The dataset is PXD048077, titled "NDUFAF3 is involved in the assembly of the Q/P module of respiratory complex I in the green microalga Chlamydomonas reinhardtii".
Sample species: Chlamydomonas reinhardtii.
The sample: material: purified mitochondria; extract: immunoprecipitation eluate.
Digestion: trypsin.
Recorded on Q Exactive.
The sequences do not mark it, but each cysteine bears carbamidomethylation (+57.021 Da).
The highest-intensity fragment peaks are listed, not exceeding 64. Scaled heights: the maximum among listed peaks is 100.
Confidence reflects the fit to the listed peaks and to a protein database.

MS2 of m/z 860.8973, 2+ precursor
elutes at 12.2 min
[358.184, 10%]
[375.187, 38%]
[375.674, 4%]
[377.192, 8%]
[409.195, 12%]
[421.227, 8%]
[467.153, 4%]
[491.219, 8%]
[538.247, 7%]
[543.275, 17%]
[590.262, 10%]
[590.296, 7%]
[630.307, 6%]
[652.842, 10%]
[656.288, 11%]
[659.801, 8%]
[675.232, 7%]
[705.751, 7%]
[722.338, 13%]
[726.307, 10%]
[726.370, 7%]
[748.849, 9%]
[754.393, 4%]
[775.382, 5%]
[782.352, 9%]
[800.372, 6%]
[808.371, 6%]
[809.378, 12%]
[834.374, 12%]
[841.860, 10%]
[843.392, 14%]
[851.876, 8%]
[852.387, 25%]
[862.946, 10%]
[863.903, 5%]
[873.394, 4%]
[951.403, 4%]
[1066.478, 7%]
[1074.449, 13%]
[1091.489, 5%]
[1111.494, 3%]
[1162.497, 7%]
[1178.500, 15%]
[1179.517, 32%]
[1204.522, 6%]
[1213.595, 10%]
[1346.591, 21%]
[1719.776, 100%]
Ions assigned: y4 = 375.187, b5 = 491.219, y6 = 543.275, b6 = 590.296, y7 = 630.307, b15++ = 722.338, b16-H2O++ = 748.849, b8 = 775.382, b17++ = 808.371, p-H2O++ = 851.876, p-NH3++ = 852.387, b9-NH3 = 873.394, y11 = 1074.449, b11 = 1091.489, b12 = 1178.500, b14 = 1346.591
ID: KGMSSVGQDNSSPAPATS - very high, 99%
PTMs: none | Formula: C68H113N21O29S | Calculated mass: 1719.7734 Da | Matched intensity: 35% | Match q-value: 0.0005 | Source protein: J domain-containing protein (CHLRE_04g213985v5, A0A2K3DT94) | Order not fixed by the main ion series: K1-S5, D9-S11, P13-A14, A16-T17